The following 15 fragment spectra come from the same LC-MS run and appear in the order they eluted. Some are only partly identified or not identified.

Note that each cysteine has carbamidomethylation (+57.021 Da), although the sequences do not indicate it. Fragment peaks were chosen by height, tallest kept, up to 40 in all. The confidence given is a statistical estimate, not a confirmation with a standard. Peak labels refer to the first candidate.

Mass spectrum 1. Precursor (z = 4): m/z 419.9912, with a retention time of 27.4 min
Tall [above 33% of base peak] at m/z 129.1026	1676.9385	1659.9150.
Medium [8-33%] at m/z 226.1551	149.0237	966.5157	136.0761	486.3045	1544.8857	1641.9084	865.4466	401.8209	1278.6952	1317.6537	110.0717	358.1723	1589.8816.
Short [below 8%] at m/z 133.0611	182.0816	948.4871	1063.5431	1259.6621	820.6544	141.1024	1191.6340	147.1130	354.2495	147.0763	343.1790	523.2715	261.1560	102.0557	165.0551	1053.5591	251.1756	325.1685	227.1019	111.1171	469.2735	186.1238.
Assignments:
mz,ion
1676.9385,p
966.5157,b8
136.0761,immonium Y
486.3045,y4
1544.8857,b13
865.4466,b7
1589.8816,y13
133.0611,y1
948.4871,b8-H2O
1063.5431,b9
1191.6340,b10
354.2495,int. KPK
147.0763,a2
523.2715,b9-H2O 2+
261.1560,y2
469.2735,y4-NH3
Top candidate: SSKRKYDTPKPKKN, very high

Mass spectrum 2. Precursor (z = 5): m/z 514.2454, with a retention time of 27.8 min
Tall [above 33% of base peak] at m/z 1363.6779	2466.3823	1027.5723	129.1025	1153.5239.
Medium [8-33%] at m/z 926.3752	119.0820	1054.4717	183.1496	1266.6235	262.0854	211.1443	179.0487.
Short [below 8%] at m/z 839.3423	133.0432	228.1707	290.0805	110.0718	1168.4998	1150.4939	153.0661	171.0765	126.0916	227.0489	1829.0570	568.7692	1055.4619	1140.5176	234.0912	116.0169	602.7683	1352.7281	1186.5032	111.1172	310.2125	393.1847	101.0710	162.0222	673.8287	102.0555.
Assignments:
mz,ion
1363.6779,y11
926.3752,y7
1054.4717,y8
183.1496,int. PI-CO
1266.6235,y10
262.0854,b2
211.1443,int. PI
179.0487,y1
839.3423,y6
133.0432,immonium C(cam)
228.1707,int. VK
290.0805,y2-H2O
110.0718,immonium H
234.0912,a2
602.7683,b11 2+
1186.5032,b11-H2O
310.2125,int. PIV
673.8287,y11-NH3 2+
102.0555,immonium E
Top candidate: TCEATHKTSTSPIVKSFNRNEC, high

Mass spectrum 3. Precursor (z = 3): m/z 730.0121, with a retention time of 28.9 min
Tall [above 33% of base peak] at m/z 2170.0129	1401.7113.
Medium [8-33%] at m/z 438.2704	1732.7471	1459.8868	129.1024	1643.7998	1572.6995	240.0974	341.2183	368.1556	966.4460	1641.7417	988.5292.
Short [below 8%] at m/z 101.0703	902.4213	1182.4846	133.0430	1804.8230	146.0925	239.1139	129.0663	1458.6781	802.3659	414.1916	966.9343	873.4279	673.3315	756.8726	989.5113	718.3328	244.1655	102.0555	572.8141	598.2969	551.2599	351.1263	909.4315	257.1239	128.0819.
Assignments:
mz,ion
1401.7113,y12
438.2704,y4
1732.7471,b14-H2O
129.1024,y1-H2O
1643.7998,y14
1572.6995,b13-H2O
240.0974,b2-NH3
341.2183,y3
368.1556,b3-NH3
966.4460,y16 2+
988.5292,y9
101.0703,a1
902.4213,y15 2+
1182.4846,b9-H2O
133.0430,immonium C(cam)
239.1139,b2-H2O
414.1916,int. PCR
756.8726,y13-NH3 2+
244.1655,y2
572.8141,y10 2+
598.2969,y5
551.2599,int. PPPVC
257.1239,b2
Top candidate: QQQCNQPCRPPPVCPPPK, very high

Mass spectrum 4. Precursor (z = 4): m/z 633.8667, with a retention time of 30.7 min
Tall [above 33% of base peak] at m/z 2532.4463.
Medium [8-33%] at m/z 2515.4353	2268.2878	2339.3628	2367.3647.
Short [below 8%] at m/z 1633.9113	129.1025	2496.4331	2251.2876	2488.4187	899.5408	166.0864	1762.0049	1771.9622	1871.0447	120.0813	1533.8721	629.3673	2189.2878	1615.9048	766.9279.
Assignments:
mz,ion
2532.4463,p
2268.2878,b20
2339.3628,a21
2367.3647,b21
1633.9113,y14
2251.2876,b20-NH3
899.5408,b8
166.0864,y1
1762.0049,y15
120.0813,immonium F
629.3673,p-H2O 4+
1615.9048,y14-H2O
766.9279,y13 2+
Top candidate: [Acetyl]-SSKRAKAKTTKKRPQRATSNVF, low

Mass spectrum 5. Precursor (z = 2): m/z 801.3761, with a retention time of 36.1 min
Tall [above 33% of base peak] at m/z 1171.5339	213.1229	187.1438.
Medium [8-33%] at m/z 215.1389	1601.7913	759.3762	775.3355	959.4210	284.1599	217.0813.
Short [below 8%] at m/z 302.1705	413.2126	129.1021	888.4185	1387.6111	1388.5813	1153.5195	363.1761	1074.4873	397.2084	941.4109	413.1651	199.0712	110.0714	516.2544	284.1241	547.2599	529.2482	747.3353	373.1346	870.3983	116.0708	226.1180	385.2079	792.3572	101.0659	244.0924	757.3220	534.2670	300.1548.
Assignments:
mz,ion
1171.5339,y11
213.1229,y2
187.1438,a2
215.1389,b2
759.3762,y7
284.1599,b3-H2O
217.0813,int. SE
302.1705,b3
888.4185,y8
1387.6111,y13
1153.5195,y11-H2O
363.1761,int. PQH
1074.4873,y10
397.2084,y4
413.1651,int. EPGE
199.0712,int. SE-H2O
110.0714,immonium H
516.2544,y5-H2O
284.1241,int. EPG
547.2599,int. PQHPS
116.0708,y1
226.1180,int. PQ
534.2670,y5
300.1548,y3
Top candidate: TLSEPGEEPQHPSPP, very high

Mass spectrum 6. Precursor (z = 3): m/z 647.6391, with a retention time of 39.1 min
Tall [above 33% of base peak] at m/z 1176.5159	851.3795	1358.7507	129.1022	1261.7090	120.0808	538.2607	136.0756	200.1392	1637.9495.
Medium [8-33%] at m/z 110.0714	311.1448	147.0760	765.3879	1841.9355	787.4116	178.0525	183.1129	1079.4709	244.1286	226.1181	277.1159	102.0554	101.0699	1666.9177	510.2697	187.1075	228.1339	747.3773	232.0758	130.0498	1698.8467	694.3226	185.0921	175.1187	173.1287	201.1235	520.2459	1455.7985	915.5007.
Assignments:
mz,ion
1176.5159,y11
851.3795,y8
136.0756,immonium Y
200.1392,a2
110.0714,immonium H
765.3879,b9
1079.4709,y10
226.1181,int. GPA
101.0699,a1
228.1339,b2
747.3773,b9-H2O
Top candidate: QVPSGPAGAPPMPGGPHSYH, low

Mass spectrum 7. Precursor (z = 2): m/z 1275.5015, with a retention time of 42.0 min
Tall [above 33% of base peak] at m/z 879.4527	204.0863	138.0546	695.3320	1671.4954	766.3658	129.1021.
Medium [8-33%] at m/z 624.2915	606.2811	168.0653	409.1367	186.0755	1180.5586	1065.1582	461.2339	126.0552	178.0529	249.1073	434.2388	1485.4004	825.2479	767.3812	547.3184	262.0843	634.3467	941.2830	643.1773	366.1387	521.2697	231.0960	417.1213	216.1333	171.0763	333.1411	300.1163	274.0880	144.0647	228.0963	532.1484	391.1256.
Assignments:
mz,ion
879.4527,b9
695.3320,b7
766.3658,b8
624.2915,b6
606.2811,b6-H2O
409.1367,y3
461.2339,b5
249.1073,y2
434.2388,int. KYAA
825.2479,y7
231.0960,y2-H2O
417.1213,int. DGED
333.1411,b4
228.0963,b3-H2O
391.1256,y3-H2O
Top candidate: SSASKYAALSVDGEDEDEGDDCTE, high

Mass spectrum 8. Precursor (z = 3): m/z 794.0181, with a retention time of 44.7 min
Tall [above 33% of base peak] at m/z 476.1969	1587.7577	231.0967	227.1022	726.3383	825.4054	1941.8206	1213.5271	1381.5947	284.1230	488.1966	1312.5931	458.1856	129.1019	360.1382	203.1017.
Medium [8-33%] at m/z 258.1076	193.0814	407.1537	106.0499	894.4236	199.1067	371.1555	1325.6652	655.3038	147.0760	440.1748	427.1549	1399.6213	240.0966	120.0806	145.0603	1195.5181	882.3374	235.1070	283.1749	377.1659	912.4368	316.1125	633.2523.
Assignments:
mz,ion
476.1969,y5
231.0967,b2
1213.5271,b11
284.1230,int. PEG
488.1966,b4
1312.5931,b12
458.1856,y5-H2O
360.1382,b3
203.1017,a2
193.0814,y2
407.1537,int. SFGD
106.0499,y1
371.1555,int. PEGS
655.3038,int. PGKEDQ
1399.6213,b13
120.0806,immonium F
1195.5181,b11-H2O
882.3374,y9
283.1749,int. PGK
Top candidate: TEEQPGKEDQAVSVSFGDPEGSS, high

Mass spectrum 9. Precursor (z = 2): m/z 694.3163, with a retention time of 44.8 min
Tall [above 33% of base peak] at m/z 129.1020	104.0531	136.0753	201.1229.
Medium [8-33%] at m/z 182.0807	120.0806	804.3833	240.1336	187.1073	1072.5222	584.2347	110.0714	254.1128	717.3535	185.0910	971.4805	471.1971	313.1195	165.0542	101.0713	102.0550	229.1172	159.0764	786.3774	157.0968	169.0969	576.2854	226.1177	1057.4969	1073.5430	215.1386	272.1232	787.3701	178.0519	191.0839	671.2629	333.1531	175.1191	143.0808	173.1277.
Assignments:
mz,ion
104.0531,immonium M
136.0753,immonium Y
201.1229,a2
182.0807,y1
804.3833,b7
584.2347,y5
254.1128,int. SPS-H2O
717.3535,b6
313.1195,y2
101.0713,immonium Q
229.1172,b2
786.3774,b7-H2O
1057.4969,b10-H2O
272.1232,int. SPS
787.3701,b7-NH3
671.2629,y6
Top candidate: DIKMTQSPSSMY, high

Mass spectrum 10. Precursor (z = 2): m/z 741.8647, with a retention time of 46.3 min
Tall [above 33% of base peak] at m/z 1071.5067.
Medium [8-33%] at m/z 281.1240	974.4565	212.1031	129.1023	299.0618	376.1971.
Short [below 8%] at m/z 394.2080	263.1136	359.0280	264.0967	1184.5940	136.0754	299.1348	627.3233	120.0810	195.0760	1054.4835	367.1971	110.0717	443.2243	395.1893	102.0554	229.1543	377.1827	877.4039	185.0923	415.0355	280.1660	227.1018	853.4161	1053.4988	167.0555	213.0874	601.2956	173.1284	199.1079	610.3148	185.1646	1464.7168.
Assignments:
mz,ion
1071.5067,y9
281.1240,b3-H2O
974.4565,y8
212.1031,b2
394.2080,b4-H2O
1184.5940,y10
299.1348,b3
627.3233,int. PPFER
120.0810,immonium F
195.0760,b2-NH3
1054.4835,y9-NH3
395.1893,b4-NH3
102.0554,immonium E
877.4039,y7
185.0923,int. PS
227.1018,int. PE
1053.4988,y9-H2O
601.2956,y5
199.1079,int. PE-CO
Top candidate: NPSLPPFERPEAE, very high

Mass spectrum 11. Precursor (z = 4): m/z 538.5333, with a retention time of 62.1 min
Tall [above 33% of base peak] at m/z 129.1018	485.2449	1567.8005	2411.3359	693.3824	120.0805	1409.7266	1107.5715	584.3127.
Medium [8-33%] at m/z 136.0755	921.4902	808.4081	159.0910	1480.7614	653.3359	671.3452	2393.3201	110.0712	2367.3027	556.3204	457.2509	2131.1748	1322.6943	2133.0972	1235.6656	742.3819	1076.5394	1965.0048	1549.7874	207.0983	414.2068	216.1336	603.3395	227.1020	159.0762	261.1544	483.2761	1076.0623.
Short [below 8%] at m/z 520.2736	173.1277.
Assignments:
mz,ion
485.2449,b5
1567.8005,y13
693.3824,y5
120.0805,immonium F
1409.7266,y11
1107.5715,y8
584.3127,b6
921.4902,y7
808.4081,y6
159.0910,immonium W
1480.7614,y12
653.3359,b7-H2O
671.3452,b7
556.3204,a6
457.2509,a5
1322.6943,y10
1235.6656,y9
742.3819,b8
1549.7874,y13-H2O
414.2068,b4
216.1336,int. SK
159.0762,int. SA
Top candidate: [Acetyl]-AGRSAVSASSKWLDGFRKW, very high

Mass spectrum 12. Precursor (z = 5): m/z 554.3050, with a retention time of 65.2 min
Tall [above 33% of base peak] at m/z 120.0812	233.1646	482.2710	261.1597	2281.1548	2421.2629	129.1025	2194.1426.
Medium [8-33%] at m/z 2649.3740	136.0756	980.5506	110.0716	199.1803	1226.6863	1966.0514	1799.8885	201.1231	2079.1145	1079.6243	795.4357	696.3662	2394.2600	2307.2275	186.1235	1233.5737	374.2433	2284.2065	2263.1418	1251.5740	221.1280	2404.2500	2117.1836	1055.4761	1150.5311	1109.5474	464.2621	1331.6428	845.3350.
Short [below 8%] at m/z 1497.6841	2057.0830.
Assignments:
mz,ion
120.0812,immonium F
233.1646,a2
482.2710,y4
261.1597,b2
2281.1548,y20
129.1025,y1-H2O
980.5506,y9
110.0716,immonium H
1226.6863,y11
1079.6243,y10
795.4357,y7
696.3662,y6
2394.2600,y21
186.1235,int. GK
374.2433,b3
2263.1418,y20-H2O
464.2621,y4-H2O
Top candidate: LFIIFEEHSQSPLFVGKVVDPTHK, high

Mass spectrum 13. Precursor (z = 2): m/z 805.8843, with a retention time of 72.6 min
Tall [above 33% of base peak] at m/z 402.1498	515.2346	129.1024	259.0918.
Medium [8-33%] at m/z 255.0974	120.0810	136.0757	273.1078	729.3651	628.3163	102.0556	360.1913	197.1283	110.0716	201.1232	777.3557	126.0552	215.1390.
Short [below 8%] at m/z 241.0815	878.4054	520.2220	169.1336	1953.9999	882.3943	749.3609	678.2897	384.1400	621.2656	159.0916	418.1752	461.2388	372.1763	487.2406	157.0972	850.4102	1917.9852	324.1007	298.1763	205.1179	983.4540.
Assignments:
mz,ion
402.1498,b3
515.2346,b4
129.1024,int. GV-CO
259.0918,int. EE
255.0974,b2-H2O
136.0757,immonium Y
273.1078,b2
729.3651,b6
628.3163,b5
102.0556,immonium E
360.1913,int. PVY
197.1283,int. PV
215.1390,int. IT
241.0815,int. EE-H2O
520.2220,int. PVYC
169.1336,int. PV-CO
882.3943,y8
678.2897,int. PVYCTG
384.1400,b3-H2O
621.2656,int. PVYCT
418.1752,int. CTGV
461.2388,int. TPVY
372.1763,int. EEL
487.2406,a4
157.0972,int. GV
324.1007,int. YC
298.1763,int. TPV
205.1179,y2
983.4540,y9
Top candidate: [Acetyl]-TEELITPVYCTGVS, high

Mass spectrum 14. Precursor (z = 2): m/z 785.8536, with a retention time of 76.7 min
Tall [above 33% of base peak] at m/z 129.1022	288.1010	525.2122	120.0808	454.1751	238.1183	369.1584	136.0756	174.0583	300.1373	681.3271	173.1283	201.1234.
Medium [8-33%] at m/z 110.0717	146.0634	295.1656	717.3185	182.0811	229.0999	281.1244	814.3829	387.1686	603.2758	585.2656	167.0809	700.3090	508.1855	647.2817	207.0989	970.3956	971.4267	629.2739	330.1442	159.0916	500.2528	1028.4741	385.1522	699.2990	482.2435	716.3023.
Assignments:
mz,ion
288.1010,b2
525.2122,b5-H2O
454.1751,b4-H2O
136.0756,immonium Y
174.0583,b1
300.1373,int. PMA
681.3271,y6
146.0634,a1
295.1656,y2
182.0811,y1
387.1686,int. PMAS
603.2758,int. PSAPSY
647.2817,int. PSYPMA
970.3956,b9-NH3
500.2528,int. PMASL
1028.4741,y9
385.1522,b3
Top candidate: [Acetyl]-MNPSAPSYPMASLY, high

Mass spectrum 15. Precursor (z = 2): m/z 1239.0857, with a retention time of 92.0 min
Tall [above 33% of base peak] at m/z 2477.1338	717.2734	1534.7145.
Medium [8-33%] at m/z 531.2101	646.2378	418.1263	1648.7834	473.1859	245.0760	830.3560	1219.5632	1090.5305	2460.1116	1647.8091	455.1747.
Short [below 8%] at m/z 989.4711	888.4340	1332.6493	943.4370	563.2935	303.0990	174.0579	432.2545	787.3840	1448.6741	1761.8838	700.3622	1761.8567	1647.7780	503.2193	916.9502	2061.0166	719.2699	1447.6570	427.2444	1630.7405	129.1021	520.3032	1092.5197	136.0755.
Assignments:
mz,ion
2477.1338,p
717.2734,b6
1534.7145,y14
531.2101,b4
646.2378,b5
418.1263,b3
473.1859,int. EDLD
245.0760,int. ED
830.3560,b7
1219.5632,y11
1090.5305,y10
1647.8091,y15
989.4711,y9
888.4340,y8
1332.6493,y12
943.4370,b8
563.2935,y5
303.0990,b2
174.0579,b1
432.2545,y4
787.3840,y7
700.3622,y6
Top candidate: [Acetyl]-MEDLDALLSDLETTTSHMSRLG, very high

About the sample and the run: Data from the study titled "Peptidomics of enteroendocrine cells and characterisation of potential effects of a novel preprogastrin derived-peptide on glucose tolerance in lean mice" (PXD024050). Sampled organism(s): Mus musculus. Protease: none. Run on Q Exactive.